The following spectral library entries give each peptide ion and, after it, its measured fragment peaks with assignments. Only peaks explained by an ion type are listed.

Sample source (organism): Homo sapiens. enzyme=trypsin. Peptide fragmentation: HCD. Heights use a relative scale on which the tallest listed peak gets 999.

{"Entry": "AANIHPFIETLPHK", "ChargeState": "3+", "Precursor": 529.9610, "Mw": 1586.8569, "moz": [1081.604,837.482,759.423,758.916,751.388,724.400,723.400,706.387,609.835,600.833,595.358,541.306,507.269,494.312,436.232,381.225,365.193,363.214,284.172,257.124,251.151,235.120,215.139,207.124,186.088,147.113,143.082,130.087,129.102,120.081,115.087,110.072,102.056], "intensity": [825,181,317,310,212,414,382,175,260,252,242,158,135,122,211,989,474,211,209,152,142,513,112,111,118,540,598,361,480,522,999,934,201], "annotation": ["y9","y7","y13 2+ isotope","y13 2+","b7","y6","y12 2+","y6-H2O","y10 2+","y10-H2O 2+","y5","y9 2+","b5","y4","ANIH internal","y3","NIH internal","y3-H2O","y2","b3","IH internal","HP internal","TL internal","HP-CO internal","AN internal","y1","b2","y1-NH3","y1-H2O","immonium F","a2","immonium H","immonium E"]}
Certainty: very strong, 99%